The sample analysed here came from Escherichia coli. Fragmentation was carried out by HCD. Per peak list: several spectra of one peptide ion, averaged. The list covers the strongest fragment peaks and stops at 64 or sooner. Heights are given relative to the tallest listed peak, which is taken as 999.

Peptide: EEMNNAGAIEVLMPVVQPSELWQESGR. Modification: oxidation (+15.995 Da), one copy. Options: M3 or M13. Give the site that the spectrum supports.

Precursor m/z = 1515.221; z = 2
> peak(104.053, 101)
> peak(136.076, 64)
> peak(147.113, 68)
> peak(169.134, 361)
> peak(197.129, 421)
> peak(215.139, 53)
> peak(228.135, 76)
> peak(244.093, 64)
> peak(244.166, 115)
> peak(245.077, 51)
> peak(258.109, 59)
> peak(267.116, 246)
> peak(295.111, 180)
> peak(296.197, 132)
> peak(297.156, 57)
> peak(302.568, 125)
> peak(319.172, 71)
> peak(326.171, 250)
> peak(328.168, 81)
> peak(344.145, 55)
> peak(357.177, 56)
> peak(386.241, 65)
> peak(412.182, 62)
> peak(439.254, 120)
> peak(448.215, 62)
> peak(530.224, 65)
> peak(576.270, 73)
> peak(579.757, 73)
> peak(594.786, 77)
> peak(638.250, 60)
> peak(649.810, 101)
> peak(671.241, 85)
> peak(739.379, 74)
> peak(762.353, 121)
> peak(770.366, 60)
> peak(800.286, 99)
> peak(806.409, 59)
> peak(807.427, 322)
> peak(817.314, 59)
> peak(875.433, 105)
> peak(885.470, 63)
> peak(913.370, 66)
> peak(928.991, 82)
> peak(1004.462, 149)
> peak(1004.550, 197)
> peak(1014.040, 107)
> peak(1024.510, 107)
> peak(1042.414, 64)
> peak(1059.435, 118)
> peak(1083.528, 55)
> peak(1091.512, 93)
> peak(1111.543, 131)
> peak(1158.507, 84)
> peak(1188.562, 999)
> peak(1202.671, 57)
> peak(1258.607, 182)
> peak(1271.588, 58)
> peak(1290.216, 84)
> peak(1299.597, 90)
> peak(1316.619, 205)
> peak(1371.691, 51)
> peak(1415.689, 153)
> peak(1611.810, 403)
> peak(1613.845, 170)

The residue carrying it is M13: EEMNNAGAIEVLM[Oxidation]PVVQPSELWQESGR. Placement on M13 fits b(8) at 817.314, b(10) at 1059.435 and b(11) at 1158.507; placement on M3 does not.

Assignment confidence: 99%
Assigned peaks: 104.053 = imm M; 169.134 = internal PV-CO; 197.129 = internal PV; 228.135 = internal VQ; 258.109 = internal QE; 296.197 = internal PVV; 319.172 = y(3); 448.215 = y(4); 576.270 = y(5); 671.241 = b(6)-H2O; 762.353 = y(6); 800.286 = b(8)-NH3; 806.409 = y(14)++; 817.314 = b(8); 875.433 = y(7); 913.370 = b(9)-NH3; 1042.414 = b(10)-NH3; 1059.435 = b(10); 1091.512 = y(9); 1158.507 = b(11); 1188.562 = y(10); 1271.588 = b(12); 1299.597 = y(11)-NH3; 1316.619 = y(11); 1415.689 = y(12); 1611.810 = y(14)